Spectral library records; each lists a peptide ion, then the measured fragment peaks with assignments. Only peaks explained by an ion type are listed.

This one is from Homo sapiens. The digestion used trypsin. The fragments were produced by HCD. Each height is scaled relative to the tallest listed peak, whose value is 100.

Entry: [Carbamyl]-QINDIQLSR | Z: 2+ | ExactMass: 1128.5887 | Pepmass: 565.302
Peak m/z, Intensity (%), Annotation
958.532, 47, y8
941.510, 4, y8-17
845.448, 52, y7
828.422, 5, y7-17
731.405, 21, y6
616.378, 22, y5
503.294, 28, y4
497.199, 9, b4-17
486.266, 3, y4-17
382.172, 6, b3-17
375.235, 14, y3
343.161, 5, internal-IND
285.156, 8, b2
268.129, 5, b2-17
262.151, 18, y2
242.150, 3, internal-IQ
214.155, 5, internal-IQ-28
201.123, 3, internal-LS
175.119, 8, y1
173.128, 6, internal-LS-28
172.072, 100, b1
144.077, 34, a1
101.071, 15, Q immonium
Estimated confidence: 99%

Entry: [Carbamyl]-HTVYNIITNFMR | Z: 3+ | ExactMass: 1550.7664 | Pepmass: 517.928
Peak m/z, Intensity (%), Annotation
781.398, 33, y6
771.368, 11, b6
763.386, 3, y6-18
668.315, 100, y5
658.290, 43, b5
651.292, 6, y5-17
641.265, 8, b5-17
567.265, 17, y4
544.247, 16, b4
453.228, 9, y3
436.199, 3, y3-17
381.186, 21, b3
363.174, 14, b3-18
306.159, 3, y2
289.132, 3, y2-17
282.119, 13, b2
278.112, 3, internal-YN
264.108, 3, b2-18
216.098, 8, internal-TN
215.138, 3, internal-IT
201.123, 11, internal-TV
187.144, 4, internal-IT-28
175.118, 24, y1
173.129, 19, internal-TV-28
136.075, 41, Y immonium
120.081, 37, F immonium
Estimated confidence: 99%

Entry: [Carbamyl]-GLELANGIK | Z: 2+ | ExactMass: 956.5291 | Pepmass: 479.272
Peak m/z, Intensity (%), Annotation
744.426, 100, y7
726.416, 20, y7-18
502.299, 74, y5
431.262, 20, y4
356.194, 7, internal-LANG
343.161, 60, b3
317.218, 15, y3
315.167, 67, a3
214.119, 82, b2
186.124, 19, a2
147.113, 28, y1
130.087, 11, y1-17
129.102, 29, y1-18
102.055, 35, E immonium
Estimated confidence: 99%